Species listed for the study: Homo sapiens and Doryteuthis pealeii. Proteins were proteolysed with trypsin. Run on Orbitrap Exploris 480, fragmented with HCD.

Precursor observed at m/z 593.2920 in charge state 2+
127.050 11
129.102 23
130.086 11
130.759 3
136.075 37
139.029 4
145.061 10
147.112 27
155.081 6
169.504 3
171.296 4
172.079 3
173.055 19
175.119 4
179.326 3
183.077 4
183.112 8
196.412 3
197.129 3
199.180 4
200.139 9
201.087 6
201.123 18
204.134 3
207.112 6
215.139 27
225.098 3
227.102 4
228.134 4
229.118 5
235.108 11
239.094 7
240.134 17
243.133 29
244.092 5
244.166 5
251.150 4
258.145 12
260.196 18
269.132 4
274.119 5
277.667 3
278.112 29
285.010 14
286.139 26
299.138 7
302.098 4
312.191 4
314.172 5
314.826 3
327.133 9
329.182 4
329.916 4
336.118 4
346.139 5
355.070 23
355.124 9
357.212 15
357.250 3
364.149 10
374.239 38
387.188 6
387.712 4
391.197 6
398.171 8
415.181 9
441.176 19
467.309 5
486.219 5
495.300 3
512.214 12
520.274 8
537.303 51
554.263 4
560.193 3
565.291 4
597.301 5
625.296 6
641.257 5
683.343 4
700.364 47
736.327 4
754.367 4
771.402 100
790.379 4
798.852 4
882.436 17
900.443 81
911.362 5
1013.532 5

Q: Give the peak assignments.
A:
y1+	147.112
y2+	260.196
y3+	374.239
y4+	537.303
y5+	700.364
y6+	771.402
y7+	900.443
y8+	1013.532
b2+	173.055
b3+	286.139
b4+	415.181
b5+	486.219
y1-H2O+	129.102
y1-NH3+	130.086
y3-NH3+	357.212
y4-NH3+	520.274
y5-NH3+	683.343
y7-H2O+	882.436
a2+	145.061
a3+	258.145
a4+	387.188
internal EA-H2O	183.077
internal NL-CO	200.139
internal EA	201.087
internal DI-CO	201.123
internal AY-CO	207.112
internal IE-CO	215.139
internal NL	228.134
internal DI	229.118
internal AY	235.108
internal IE	243.133
internal YN	278.112
internal YY-CO	299.138
internal IEA	314.172
internal YY	327.133
internal EAY-H2O	346.139
internal EAY	364.149
internal YNL	391.197
internal AYY	398.171
internal YYN	441.176
internal AYYN	512.214
internal YYNL	554.263
Imm-Y	136.075

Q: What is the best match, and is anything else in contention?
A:
#1 GDIEAYYNLK (99%)

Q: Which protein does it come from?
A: 60 kDa neurofilament protein (Q01240, Doryteuthis pealeii), residues 323 to 332; it is shared, with other genes numbering 2.